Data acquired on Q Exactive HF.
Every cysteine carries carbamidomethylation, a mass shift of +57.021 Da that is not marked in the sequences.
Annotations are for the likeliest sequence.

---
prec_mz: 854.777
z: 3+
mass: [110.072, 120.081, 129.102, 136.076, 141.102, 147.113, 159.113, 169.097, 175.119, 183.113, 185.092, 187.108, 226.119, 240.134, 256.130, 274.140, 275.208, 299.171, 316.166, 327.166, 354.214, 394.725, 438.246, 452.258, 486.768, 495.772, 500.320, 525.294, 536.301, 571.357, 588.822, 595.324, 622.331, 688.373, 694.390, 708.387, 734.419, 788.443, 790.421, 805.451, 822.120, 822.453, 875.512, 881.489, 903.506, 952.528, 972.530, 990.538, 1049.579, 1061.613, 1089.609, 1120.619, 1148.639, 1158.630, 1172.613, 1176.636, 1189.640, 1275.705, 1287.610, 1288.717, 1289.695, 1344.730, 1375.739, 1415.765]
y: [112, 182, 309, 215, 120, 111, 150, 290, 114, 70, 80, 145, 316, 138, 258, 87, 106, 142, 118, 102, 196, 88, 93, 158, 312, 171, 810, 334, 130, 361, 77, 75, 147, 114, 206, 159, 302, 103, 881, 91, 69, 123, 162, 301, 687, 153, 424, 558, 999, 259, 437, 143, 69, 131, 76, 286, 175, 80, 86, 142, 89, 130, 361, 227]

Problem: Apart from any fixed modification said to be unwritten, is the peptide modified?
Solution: Yes; acetylation on the N-terminus and phosphorylation on S14.

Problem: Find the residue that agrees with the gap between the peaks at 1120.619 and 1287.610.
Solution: The interval measures 166.991 and matches serine (S) with phosphorylation, residue mass 166.998.

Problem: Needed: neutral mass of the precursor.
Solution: The value is 2561.309 Da, the product of (m/z − 1.00728) and 3.

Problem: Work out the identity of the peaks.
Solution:
120.081  immonium F
129.102  y_1-H2O
136.076  immonium Y
141.102  AP-CO internal
147.113  y_1
159.113  SV-CO internal
169.097  AP internal
185.092  b_2
187.108  SV internal
226.119  PQ internal
240.134  APA internal
256.130  SPA internal
274.140  SVS internal
275.208  y_2
316.166  PAF internal
354.214  PQK internal
438.246  b_4
452.258  b_9(2+)
486.768  b_10-H2O(2+)
495.772  b_10(2+)
500.320  y_4
525.294  y_9(2+)
536.301  b_11-H2O(2+)
571.357  y_5
588.822  b_12(2+)
595.324  y_11-H3PO4(2+)
622.331  b_6
688.373  y_13-H3PO4(2+)
708.387  b_15-H3PO4(2+)
734.419  y_6
790.421  b_8
822.120  parent-H3PO4(3+)
822.453  parent-H3PO4(3+) M+1
875.512  a_9
881.489  y_7
903.506  b_9
952.528  y_8
972.530  b_10-H2O
990.538  b_10
1049.579  y_9
1061.613  a_11
1089.609  b_11
1120.619  y_10
1148.639  a_12
1158.630  b_12-H2O
1176.636  b_12
1275.705  b_13
1287.610  y_11
1288.717  y_12-H3PO4
1344.730  b_14-H3PO4
1375.739  y_13-H3PO4
1415.765  b_15-H3PO4

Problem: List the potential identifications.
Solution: [Acetyl]-AAPRPSPAISVSVS[Phospho]APAFYAPQKK 99%

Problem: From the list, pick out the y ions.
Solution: y1, y2, y4, y5, y6, y7, y8, y9, y10 and y11.

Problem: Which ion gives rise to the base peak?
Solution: The peak at m/z 1049.579 comes from y_9, that is, the last 9 residues (PAFYAPQKK), charge 1+.